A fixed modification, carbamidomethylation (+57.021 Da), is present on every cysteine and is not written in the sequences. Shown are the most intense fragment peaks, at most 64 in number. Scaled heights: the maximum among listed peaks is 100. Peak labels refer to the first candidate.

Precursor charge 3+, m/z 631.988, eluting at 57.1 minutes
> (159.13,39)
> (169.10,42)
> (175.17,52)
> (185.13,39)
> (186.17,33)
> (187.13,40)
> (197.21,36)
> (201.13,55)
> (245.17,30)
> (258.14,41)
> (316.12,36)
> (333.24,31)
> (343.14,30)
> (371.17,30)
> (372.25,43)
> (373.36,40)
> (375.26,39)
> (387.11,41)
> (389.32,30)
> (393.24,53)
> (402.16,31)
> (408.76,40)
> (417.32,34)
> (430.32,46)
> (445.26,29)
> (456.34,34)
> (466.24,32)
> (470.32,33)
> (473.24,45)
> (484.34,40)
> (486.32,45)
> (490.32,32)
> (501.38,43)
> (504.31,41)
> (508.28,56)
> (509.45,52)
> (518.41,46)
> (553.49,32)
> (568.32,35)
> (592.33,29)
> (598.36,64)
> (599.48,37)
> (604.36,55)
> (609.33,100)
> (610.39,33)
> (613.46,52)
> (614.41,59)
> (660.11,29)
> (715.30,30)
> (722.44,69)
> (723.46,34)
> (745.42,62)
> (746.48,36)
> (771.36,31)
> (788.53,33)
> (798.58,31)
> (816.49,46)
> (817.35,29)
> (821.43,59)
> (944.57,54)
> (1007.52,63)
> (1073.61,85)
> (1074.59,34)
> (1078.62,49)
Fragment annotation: {"y5": 609.33, "b10": 1073.61, "y6": 722.44, "b5": 598.36, "y9": 1007.52, "b6": 745.42, "y7": 821.43, "y4": 508.28, "b9": 944.57, "y3": 393.24, "y1": 175.17, "y10": 1078.62, "b7": 816.49, "y9(2+)": 504.31, "b7(2+)": 408.76, "b6+i": 746.48, "b10+i": 1074.59, "y6+i": 723.46, "y5+i": 610.39, "b4": 470.32, "y2-17": 245.17, "b7+i": 817.35, "y5-17": 592.33}
First choice: RLAEQFAAGEVLTDMSR
Certainty: 0.99
Modifications: none | Chemical formula: C80H132N24O27S | Calculated monoisotopic mass: 1892.9414 Da | Matched intensity: 42% | Bond coverage: 12 of 16 | Source protein: Serine/threonine-protein kinase VRK1 (Vrk1, Q80X41) | Residues: 18-34 | Taxon: Mus musculus | Order not shown by the fragments: R1-E4, M15-S16

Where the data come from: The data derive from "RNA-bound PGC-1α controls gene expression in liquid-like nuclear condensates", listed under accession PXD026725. The sample under study is from Mus musculus. The study asks how the C-terminal domain of the transcriptional coactivator PGC-1α binds RNA and assembles protein complexes in muscle cells. Recombinant His-tagged PGC-1α CTD was used to pull down interacting proteins from C2C12 myotube nuclear extracts, with or without RNase treatment, against no-bait controls; TMT proteomics was also performed. Protein cleavage by trypsin. Fragments were measured at unit resolution, so match them within 0.5 m/z.